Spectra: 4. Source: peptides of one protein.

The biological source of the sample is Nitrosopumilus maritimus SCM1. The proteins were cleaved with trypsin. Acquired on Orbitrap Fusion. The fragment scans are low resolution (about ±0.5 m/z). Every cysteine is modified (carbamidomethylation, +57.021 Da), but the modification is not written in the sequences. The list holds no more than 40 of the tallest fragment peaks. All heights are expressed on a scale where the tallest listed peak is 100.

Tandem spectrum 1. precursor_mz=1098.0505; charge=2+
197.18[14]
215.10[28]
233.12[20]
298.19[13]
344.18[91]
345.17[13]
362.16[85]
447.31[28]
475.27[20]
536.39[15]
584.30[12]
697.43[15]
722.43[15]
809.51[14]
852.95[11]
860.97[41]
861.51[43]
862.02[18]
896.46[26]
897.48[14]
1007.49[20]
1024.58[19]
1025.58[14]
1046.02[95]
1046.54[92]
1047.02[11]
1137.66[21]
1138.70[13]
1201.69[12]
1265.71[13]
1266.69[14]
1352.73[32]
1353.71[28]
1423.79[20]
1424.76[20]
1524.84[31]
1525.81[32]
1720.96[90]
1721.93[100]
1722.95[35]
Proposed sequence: MTEIPVTASQIQSSGEFELK
Reliability: very strong, 99%
Explained peaks: 215.10 [b2-H2O] | 233.12 [b2] | 344.18 [b3-H2O] | 362.16 [b3] | 447.31 [a4] | 475.27 [b4] | 536.39 [y4] | 722.43 [y6] | 809.51 [y7] | 860.97 [y16^2] | 896.46 [y8] | 897.48 [y8 M+1] | 1007.49 [y9-NH3] | 1024.58 [y9] | 1025.58 [y9 M+1] | 1137.66 [y10] | 1138.70 [y10 M+1] | 1265.71 [y11] | 1352.73 [y12] | 1353.71 [y12 M+1] | 1423.79 [y13] | 1424.76 [y13 M+1] | 1524.84 [y14] | 1525.81 [y14 M+1] | 1720.96 [y16] | 1721.93 [y16 M+1]

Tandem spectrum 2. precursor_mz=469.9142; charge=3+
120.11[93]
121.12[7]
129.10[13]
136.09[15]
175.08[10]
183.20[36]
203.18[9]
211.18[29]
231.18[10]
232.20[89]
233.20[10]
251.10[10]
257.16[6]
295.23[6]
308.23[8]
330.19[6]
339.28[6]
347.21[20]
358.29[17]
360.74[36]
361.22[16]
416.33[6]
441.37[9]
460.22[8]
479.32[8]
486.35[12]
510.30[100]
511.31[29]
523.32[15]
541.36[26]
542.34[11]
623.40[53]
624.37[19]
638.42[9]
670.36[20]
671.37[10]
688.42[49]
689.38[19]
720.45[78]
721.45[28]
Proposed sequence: DSKPLFPLYDGR
Reliability: very strong, 99%
Explained peaks: 120.11 [immonium F] | 136.09 [immonium Y] | 175.08 [y1 or a2] | 203.18 [b2] | 232.20 [y2] | 330.19 [y3-NH3] | 347.21 [y3] | 360.74 [y6^2] | 510.30 [y4] | 511.31 [y4 M+1] | 523.32 [b5-H2O] | 541.36 [b5] | 542.34 [b5 M+1] | 623.40 [y5] | 624.37 [y5 M+1] | 670.36 [b6-H2O] | 671.37 [b6-H2O M+1] | 688.42 [b6] | 689.38 [b6 M+1] | 720.45 [y6] | 721.45 [y6 M+1]

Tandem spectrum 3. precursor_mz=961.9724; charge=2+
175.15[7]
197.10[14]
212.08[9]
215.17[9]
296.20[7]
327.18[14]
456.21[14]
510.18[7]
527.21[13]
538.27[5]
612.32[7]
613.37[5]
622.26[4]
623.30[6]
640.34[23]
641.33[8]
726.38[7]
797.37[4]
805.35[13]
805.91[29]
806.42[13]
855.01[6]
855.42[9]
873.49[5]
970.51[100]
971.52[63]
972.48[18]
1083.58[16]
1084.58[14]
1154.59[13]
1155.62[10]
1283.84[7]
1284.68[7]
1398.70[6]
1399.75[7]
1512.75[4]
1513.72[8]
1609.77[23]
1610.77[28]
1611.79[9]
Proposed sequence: ITVPNDEALPFGMTFDR
Reliability: very strong, 99%
Explained peaks: 175.15 [y1] | 197.10 [b2-H2O] | 215.17 [b2] | 296.20 [b3-H2O] | 538.27 [y4] | 612.32 [a6] | 622.26 [b6-H2O] | 623.30 [b6-NH3] | 640.34 [b6] | 641.33 [b6 M+1] | 726.38 [y6] | 805.35 [y14^2] | 855.01 [y15^2] | 873.49 [y7] | 970.51 [y8] | 971.52 [y8 M+1] | 1083.58 [y9] | 1084.58 [y9 M+1] | 1154.59 [y10] | 1155.62 [y10 M+1] | 1398.70 [y12] | 1399.75 [y12 M+1] | 1512.75 [y13] | 1609.77 [y14] | 1610.77 [y14 M+1]

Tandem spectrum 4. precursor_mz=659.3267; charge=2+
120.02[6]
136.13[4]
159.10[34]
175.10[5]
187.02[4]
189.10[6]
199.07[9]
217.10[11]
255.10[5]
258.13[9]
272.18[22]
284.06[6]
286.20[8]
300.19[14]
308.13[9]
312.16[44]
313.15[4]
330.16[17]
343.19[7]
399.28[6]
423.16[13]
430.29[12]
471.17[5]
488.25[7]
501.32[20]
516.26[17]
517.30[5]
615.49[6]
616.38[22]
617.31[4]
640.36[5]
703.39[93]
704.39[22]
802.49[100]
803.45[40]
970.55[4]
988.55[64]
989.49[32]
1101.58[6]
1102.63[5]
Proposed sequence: DTLWVSDASAPR
Reliability: very strong, 99%
Explained peaks: 159.10 [immonium W] | 175.10 [y1] | 189.10 [a2] | 199.07 [b2-H2O] | 217.10 [b2] | 255.10 [y2-NH3] | 272.18 [y2] | 312.16 [b3-H2O] | 330.16 [b3] | 343.19 [y3] | 430.29 [y4] | 488.25 [a4] | 501.32 [y5] | 516.26 [b4] | 517.30 [b4 M+1] | 615.49 [b5] | 616.38 [y6] | 617.31 [y6 M+1] | 703.39 [y7] | 704.39 [y7 M+1] | 802.49 [y8] | 803.45 [y8 M+1] | 970.55 [y9-H2O] | 988.55 [y9] | 989.49 [y9 M+1] | 1101.58 [y10] | 1102.63 [y10 M+1]

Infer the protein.
Copper resistance D domain protein (Nmar_1652, A9A1N3).

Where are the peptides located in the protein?
DSKPLFPLYDGR (582-593), DTLWVSDASAPR (594-605), ITVPNDEALPFGMTFDR (794-810), MTEIPVTASQIQSSGEFELK (872-891).

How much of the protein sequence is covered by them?
7% coverage, from 61 of 927 residues.